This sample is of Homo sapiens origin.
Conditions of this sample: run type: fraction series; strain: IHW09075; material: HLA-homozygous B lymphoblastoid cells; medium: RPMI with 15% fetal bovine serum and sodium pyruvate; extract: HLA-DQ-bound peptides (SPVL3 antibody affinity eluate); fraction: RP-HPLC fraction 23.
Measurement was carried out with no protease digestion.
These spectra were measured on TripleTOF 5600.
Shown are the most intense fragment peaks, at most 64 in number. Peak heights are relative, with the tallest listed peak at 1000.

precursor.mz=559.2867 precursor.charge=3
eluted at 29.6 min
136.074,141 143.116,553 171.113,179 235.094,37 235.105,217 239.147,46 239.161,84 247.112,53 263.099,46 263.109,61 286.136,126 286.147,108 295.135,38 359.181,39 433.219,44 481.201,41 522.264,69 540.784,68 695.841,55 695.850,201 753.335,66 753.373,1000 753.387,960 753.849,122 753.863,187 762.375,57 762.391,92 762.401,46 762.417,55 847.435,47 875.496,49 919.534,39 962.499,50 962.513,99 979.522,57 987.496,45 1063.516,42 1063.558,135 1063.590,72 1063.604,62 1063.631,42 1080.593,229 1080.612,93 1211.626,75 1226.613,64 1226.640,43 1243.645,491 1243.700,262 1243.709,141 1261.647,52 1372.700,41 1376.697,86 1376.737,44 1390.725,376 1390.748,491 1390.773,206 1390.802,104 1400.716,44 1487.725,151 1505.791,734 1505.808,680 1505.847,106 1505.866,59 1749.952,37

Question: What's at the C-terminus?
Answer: Glutamate [E].

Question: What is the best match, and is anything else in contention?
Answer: GIDFYTSITRARFE (high)

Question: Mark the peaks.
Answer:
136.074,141 [imm. Y] 143.116,553 [a2] 171.113,179 [b2] 235.094,37 [?] 235.105,217 [int DF-CO] 239.147,46 [?] 239.161,84 [?] 247.112,53 [?] 263.099,46 [int DF] 263.109,61 [?] 286.136,126 [b3] 286.147,108 [?] 295.135,38 [y2] 359.181,39 [?] 433.219,44 [b4] 481.201,41 [?] 522.264,69 [y4] 540.784,68 [y9^2] 695.841,55 [?] 695.850,201 [y11^2] 753.335,66 [?] 753.373,1000 [y12^2] 753.387,960 [?] 753.849,122 [?] 753.863,187 [y12^2 isotope] 762.375,57 [?] 762.391,92 [y6-NH3] 762.401,46 [?] 762.417,55 [?] 847.435,47 [?] 875.496,49 [y7-NH3] 919.534,39 [?] 962.499,50 [y8-NH3] 962.513,99 [?] 979.522,57 [y8] 987.496,45 [?] 1063.516,42 [?] 1063.558,135 [y9-NH3] 1063.590,72 [?] 1063.604,62 [?] 1063.631,42 [?] 1080.593,229 [y9] 1080.612,93 [?] 1211.626,75 [?] 1226.613,64 [y10-NH3] 1226.640,43 [?] 1243.645,491 [y10] 1243.700,262 [?] 1243.709,141 [?] 1261.647,52 [?] 1372.700,41 [y11-H2O] 1376.697,86 [?] 1376.737,44 [?] 1390.725,376 [y11] 1390.748,491 [?] 1390.773,206 [?] 1390.802,104 [?] 1400.716,44 [?] 1487.725,151 [y12-H2O] 1505.791,734 [y12] 1505.808,680 [?] 1505.847,106 [?] 1505.866,59 [?] 1749.952,37 [?]